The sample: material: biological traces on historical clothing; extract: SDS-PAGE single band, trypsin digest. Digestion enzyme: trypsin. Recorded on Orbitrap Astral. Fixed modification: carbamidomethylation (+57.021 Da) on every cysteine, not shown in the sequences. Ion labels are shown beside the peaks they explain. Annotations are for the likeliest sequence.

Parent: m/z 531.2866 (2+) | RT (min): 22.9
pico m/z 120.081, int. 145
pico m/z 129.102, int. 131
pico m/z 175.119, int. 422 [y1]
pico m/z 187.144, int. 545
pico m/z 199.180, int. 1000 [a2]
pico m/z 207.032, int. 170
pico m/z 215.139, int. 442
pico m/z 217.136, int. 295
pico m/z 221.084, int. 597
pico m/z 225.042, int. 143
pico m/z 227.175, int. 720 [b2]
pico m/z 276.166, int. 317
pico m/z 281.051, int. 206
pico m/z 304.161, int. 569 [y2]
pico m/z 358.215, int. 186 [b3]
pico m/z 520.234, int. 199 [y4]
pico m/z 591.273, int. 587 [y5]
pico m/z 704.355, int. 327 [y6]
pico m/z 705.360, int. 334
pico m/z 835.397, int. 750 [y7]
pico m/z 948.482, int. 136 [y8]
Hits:
- ILMIATDER (prob. 0.99)
Modified residues: none | Molecular formula: C45H80N12O15S | Calculated monoisotopic mass: 1060.5587 Da | Error: -0.0 ppm | Cleavages seen: 7 of 8 | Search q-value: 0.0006 | Neutral mass: 1060.559 Da | Order taken from the database: T6-D7